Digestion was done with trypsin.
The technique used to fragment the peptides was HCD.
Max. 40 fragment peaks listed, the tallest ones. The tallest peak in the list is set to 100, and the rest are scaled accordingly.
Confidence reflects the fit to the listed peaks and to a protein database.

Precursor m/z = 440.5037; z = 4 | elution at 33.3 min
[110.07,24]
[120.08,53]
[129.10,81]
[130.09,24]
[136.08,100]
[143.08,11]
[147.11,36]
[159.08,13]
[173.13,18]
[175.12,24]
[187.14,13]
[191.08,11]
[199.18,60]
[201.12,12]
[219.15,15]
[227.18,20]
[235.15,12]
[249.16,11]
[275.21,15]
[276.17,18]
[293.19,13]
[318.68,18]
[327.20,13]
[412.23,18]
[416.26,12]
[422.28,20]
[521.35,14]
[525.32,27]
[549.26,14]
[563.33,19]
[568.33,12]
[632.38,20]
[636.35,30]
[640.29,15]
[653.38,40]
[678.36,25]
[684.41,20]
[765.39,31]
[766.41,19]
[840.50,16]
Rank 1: KKPYIASMGVYVFKK [99%]
Modifications: none; Formula: C85H135N19O19S; Calculated mass: 1757.9902 Da; Mass error: -2.6 ppm; Explained intensity: 39%; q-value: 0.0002; Neutral mass: 1757.986 Da; Order not shown by the fragments: P3-M8, G9-V10
Matched peaks: 136.08 is immonium Y, 129.10 is b2^2, 120.08 is immonium F, 147.11 is y1, 130.09 is y1-NH3, 422.28 is y3, 684.41 is y5, 840.50 is y7, 275.21 is y2, 521.35 is y4